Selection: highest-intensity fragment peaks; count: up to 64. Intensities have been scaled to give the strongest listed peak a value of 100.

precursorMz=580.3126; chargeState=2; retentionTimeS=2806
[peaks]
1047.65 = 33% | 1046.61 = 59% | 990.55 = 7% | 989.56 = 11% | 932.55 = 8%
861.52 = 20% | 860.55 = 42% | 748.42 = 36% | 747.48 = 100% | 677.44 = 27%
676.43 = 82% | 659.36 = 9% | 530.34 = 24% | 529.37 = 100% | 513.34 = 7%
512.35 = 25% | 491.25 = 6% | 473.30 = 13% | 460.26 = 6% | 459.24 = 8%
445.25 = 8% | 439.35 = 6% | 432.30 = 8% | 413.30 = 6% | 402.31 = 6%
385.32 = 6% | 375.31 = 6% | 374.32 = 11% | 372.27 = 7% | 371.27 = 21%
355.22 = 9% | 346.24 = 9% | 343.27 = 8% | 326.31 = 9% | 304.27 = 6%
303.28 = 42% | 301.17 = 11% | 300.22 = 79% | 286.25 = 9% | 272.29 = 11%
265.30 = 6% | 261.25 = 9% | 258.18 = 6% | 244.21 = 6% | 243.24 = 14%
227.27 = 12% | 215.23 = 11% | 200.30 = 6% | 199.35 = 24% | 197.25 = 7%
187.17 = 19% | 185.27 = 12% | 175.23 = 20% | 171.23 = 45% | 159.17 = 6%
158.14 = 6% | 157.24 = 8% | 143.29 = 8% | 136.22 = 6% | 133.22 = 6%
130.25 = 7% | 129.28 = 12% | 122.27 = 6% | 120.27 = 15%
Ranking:
* IGELAFPEQR (99%)
Monoisotopic mass: 1158.6033 Da | Error: +6.3 ppm | Backbone bonds with an ion: 9 of 9 | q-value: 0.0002 | Protein match: Phytoene synthase (Tb11.01.1660, Q383T9) | Position in protein: 236-245 | Protein's organism: Trypanosoma brucei | Neutral mass: 1158.611 Da
Peaks accounted for: imm. F (120.27), a2 (143.29), y1-H2O (157.24), b2 (171.23), y1 (175.23), a3 (272.29), y2-NH3 (286.25), b3 (300.22), y2 (303.28), y6++ (374.32), a4 (385.32), b4 (413.30), y3 (432.30), y4-NH3 (512.35), y4-NH3 M+1 (513.34), y4 (529.37), y4 M+1 (530.34), y5-NH3 (659.36), y5 (676.43), y5 M+1 (677.44), y6 (747.48), y6 M+1 (748.42), y7 (860.55), y7 M+1 (861.52), y8 (989.56), y8 M+1 (990.55), y9 (1046.61), y9 M+1 (1047.65)

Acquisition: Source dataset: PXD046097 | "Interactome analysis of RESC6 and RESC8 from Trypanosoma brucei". Organism(s): Trypanosoma brucei. Sample conditions: strain: procyclic form 29-13; material: mitochondrial extract; extract: streptavidin pulldown of biotinylated proteins; genotype: RESC8-TurboID, RESC14 RNAi. Proteins were subjected to digestion with trypsin. The spectra come from Orbitrap Fusion Lumos, and fragmentation was by HCD. Fragment m/z values are accurate only to about 0.5.